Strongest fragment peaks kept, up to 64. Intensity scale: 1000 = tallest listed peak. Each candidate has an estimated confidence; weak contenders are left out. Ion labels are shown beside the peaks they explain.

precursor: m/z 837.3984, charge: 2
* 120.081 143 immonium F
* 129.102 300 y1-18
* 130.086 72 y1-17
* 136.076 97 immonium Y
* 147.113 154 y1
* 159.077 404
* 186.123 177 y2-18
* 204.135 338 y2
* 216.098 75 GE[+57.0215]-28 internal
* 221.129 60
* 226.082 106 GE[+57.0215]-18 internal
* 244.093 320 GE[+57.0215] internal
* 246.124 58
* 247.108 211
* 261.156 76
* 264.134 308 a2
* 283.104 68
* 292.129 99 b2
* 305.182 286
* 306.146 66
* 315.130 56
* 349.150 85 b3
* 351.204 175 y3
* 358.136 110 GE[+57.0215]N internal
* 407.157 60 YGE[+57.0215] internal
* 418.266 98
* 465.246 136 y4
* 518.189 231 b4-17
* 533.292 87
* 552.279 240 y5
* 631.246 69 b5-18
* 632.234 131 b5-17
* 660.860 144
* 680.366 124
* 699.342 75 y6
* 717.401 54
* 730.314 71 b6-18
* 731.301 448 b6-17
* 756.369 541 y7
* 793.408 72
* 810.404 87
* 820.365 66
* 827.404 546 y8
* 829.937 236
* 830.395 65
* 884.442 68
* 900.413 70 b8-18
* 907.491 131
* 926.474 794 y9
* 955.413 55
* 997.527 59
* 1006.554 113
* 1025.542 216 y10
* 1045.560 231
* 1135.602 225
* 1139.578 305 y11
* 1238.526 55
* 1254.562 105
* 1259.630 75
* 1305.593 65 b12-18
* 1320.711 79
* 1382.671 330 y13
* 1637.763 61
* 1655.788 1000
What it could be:
1. QYGE[+57.0215]NVVAGFSNFGK	highly likely
Modifications: carbamidomethylation on E4; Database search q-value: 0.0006; From protein: Subtilase family protein (SAMN05444388_101751, A0A1M5H8U8); Organism: Flavobacterium johnsoniae; Neutral mass: 1672.782 Da; Order not shown by the fragments: Q1-Y2

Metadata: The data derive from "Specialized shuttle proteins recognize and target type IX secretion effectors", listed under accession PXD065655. The biological material was derived from Flavobacterium johnsoniae. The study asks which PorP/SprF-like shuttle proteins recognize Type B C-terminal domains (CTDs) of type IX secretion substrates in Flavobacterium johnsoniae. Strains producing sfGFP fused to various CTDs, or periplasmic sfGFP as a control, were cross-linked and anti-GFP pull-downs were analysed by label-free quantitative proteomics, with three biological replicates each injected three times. Recorded for this sample: strain: CJ1827 (streptomycin-resistant derivative of ATCC 17061); material: cell lysate; medium: Casitone Yeast Extract (CYE); extract: anti-GFP co-immunoprecipitation after DSSO cross-linking. The digestion used trypsin. The peptides were measured on Q Exactive Plus. These are deconvoluted peaks, so an ion of higher charge, the precursor included, can appear at its 1+ m/z.